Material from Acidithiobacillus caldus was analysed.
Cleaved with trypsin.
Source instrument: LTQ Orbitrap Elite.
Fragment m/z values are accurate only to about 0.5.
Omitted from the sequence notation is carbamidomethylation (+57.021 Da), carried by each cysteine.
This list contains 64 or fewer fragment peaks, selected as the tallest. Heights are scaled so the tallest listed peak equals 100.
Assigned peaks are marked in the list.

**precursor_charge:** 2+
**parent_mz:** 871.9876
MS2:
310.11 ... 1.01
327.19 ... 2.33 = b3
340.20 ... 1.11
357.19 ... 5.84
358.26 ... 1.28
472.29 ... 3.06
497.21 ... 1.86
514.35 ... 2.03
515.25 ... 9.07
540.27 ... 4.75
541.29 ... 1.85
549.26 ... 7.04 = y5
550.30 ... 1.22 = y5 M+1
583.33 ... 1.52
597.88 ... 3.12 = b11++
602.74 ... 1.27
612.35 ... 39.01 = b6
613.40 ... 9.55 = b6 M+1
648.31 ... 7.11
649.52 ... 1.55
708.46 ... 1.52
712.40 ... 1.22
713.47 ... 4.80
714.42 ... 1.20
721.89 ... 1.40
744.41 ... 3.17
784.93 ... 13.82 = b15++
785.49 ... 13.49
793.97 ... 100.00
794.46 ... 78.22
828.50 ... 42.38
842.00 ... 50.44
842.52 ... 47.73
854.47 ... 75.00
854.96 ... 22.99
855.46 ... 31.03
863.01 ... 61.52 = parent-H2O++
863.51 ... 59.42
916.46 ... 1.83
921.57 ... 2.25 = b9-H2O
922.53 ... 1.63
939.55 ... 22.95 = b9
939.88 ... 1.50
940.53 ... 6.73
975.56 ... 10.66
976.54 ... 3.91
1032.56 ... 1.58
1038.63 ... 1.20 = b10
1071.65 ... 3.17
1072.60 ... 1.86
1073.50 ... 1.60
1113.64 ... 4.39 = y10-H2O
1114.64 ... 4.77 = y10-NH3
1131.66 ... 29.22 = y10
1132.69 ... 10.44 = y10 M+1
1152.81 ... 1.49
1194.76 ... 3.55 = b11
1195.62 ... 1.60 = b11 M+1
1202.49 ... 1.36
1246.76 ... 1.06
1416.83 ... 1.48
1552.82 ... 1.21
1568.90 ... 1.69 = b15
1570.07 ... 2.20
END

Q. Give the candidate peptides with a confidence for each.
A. LGRLGDVVEVRPGYGR
Probability: 99%